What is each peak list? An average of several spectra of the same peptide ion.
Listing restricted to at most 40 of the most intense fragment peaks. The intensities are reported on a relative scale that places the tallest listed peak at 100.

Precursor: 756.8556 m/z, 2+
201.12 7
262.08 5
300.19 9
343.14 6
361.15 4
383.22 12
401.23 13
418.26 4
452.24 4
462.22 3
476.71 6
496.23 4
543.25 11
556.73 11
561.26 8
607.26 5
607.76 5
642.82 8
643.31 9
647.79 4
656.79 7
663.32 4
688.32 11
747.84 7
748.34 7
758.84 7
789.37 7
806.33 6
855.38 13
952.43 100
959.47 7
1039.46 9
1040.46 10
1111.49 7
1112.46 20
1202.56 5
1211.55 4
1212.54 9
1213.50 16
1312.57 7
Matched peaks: y4+ at 496.23, y7+ +PDF at 855.38, y8+ +P at 952.43, y8++ at 476.71, y9+ +C[Carbamidomethyl] at 1112.46, y9++ at 556.73, y10+ +T at 1213.50, y10++ at 607.26, y11+ +V at 1312.57, y11++ at 656.79, b2+ +SI at 201.12, b3+ +V at 300.19, b4+ +T at 401.23, b5+ +C[Carbamidomethyl] at 561.26, y11-H2O++ at 647.79, b4-H2O+ at 383.22, b5-H2O+ at 543.25, p-H2O++ at 747.84, int TC[Carbamidomethyl] at 262.08, int VTC[Carbamidomethyl]-H2O at 343.14, int VTC[Carbamidomethyl] at 361.15, y10++ isotope at 607.76, p-H2O++ isotope at 748.34
Candidate: SIVTC[Carbamidomethyl]PPDFAYDK (confident, 99%)
Chemical formula: C68H101N15O22S
Calculated monoisotopic mass: 1511.6966 Da
Order taken from the database: S1-I2, P7-F9, A10-K13

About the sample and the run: The sample was taken from Zea mays. Spectra were acquired by CID fragmentation.